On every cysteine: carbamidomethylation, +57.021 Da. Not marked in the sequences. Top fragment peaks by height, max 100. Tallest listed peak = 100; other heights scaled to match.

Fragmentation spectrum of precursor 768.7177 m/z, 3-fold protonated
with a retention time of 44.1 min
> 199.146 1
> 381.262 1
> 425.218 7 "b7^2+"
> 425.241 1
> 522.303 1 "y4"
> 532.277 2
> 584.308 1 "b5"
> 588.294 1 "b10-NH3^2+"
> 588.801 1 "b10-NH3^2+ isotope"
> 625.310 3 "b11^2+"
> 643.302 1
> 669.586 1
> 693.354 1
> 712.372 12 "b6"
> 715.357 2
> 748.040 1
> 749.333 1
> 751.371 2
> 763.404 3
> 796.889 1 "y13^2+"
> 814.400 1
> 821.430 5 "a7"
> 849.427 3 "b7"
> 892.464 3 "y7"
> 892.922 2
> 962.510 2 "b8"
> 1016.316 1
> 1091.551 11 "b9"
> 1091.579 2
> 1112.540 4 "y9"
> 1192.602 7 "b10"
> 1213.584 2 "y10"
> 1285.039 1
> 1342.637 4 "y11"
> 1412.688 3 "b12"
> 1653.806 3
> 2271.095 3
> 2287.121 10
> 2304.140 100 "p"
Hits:
1) RNEALQHIETGYQNQLAYR: very high
Molecular formula: C99H154N32O32; Monoisotopic mass: 2303.1407 Da; Bonds covered: 9 of 18

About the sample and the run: Proteolytic enzyme: trypsin. What were the spectra measured on? timsTOF Pro.